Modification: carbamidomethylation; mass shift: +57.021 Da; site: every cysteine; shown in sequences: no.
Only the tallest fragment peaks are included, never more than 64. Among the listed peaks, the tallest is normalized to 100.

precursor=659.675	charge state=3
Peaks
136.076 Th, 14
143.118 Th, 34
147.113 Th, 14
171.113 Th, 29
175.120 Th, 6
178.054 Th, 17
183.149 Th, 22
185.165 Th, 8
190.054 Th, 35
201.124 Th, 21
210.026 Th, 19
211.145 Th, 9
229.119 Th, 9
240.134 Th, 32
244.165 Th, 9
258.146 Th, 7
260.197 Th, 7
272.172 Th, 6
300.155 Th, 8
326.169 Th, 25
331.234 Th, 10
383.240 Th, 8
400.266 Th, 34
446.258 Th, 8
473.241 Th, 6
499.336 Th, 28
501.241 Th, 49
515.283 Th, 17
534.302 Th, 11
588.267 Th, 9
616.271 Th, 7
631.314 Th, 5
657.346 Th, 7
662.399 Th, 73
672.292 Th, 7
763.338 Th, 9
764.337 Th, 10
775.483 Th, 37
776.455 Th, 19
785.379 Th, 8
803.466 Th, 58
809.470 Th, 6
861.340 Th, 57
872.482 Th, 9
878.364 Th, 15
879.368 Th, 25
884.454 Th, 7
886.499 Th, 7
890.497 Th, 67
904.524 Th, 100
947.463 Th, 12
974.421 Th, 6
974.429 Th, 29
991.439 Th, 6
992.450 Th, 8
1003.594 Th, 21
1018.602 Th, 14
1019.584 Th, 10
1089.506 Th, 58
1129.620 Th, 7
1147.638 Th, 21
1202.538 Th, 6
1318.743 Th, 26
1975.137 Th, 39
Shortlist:
1) [Acetyl]-M[Oxidation]ENDKGQLVELYVPRK	99%
Mods: acetylation on the N-terminus and oxidation on M1; Molecular formula: C86H141N23O28S; Theoretical neutral mass: 1976.0037 Da; Intensity explained: 33%; Cleavages seen: 9 of 15; Neutral mass: 1976.003 Da; Stretches of unproven order: E2-Q7, P14-R15
Peak assignments: y7 = 904.52, y5 = 662.40, b7 = 861.34, y6 = 775.48, b1 = 190.05, y3 = 400.27, y4 = 499.34, y8 = 1003.59, immonium Y = 136.08, y1 = 147.11, y3-NH3 = 383.24, b8 = 974.42, b10 = 1202.54

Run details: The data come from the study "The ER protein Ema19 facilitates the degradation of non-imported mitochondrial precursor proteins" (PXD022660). Organisms in this study: Chlamydomonas reinhardtii and Saccharomyces cerevisiae. Experimental condition: material: cell lysate; medium: full medium with 2% glucose; extract: GFP-Trap co-immunoprecipitation, on-bead tryptic digest. Protease for the digest: trypsin. MS used: Q Exactive HF. Peaks come from MaxQuant's processed lists, in which most multiply charged fragments are given as 1+.